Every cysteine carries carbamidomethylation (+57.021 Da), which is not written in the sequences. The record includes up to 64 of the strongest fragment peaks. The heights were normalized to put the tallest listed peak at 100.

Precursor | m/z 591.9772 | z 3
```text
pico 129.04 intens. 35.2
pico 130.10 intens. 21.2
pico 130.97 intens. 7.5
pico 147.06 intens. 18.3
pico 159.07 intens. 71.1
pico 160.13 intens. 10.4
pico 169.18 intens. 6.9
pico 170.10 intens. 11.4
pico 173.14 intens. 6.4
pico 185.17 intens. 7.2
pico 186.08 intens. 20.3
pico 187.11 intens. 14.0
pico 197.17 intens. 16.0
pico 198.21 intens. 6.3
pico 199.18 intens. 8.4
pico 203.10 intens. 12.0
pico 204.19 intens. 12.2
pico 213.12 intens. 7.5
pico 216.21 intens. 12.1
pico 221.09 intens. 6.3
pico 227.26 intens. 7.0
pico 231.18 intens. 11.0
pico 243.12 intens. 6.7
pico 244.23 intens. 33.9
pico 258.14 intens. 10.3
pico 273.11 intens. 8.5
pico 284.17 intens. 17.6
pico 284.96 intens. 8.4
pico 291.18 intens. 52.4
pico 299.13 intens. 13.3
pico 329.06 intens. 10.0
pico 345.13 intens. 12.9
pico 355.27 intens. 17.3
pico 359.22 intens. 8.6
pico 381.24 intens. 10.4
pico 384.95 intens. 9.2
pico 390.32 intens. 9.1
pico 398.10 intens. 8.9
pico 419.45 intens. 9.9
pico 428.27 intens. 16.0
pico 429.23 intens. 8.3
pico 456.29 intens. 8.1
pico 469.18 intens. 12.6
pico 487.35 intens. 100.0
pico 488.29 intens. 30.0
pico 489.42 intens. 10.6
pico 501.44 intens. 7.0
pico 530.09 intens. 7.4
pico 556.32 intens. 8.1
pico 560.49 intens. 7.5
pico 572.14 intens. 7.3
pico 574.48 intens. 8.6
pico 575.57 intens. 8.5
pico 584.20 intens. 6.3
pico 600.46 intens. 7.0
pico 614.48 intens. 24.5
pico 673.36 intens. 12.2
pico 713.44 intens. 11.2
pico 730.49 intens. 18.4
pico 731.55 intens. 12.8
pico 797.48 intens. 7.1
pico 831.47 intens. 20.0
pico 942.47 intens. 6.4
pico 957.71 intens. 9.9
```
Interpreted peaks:
129.04	y1-H2O
147.06	y1
159.07	imm(W)
169.18	b2-NH3
186.08	b2 or y2-H2O
204.19	y2
244.23	y5++
291.18	y3
390.32	y4
428.27	b4
487.35	y5
488.29	y5 isotope
614.48	b5
673.36	y6
713.44	b6
730.49	y7 or y13++
797.48	b7-NH3
831.47	y8
942.47	y9-H2O
ID: GKEIWVTETGWPVSGK
Confidence: 0.99
Other contenders: none
Modifications: none | Calculated monoisotopic mass: 1772.9097 Da | Precursor mass error: +0.0 ppm | Share of listed intensity explained: 53% | Backbone bonds with an ion: 10 of 15 | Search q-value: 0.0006 | Measured neutral mass: 1772.910 Da | Residues whose order the peaks leave open: G1-I4, T7-E8, T9-G10

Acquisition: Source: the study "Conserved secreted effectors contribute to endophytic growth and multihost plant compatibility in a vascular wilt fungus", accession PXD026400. Sample species: Fusarium oxysporum f. sp. lycopersici 4287. Digested with trypsin. Data acquired on LTQ Orbitrap Elite. Fragment m/z values are accurate only to about 0.5.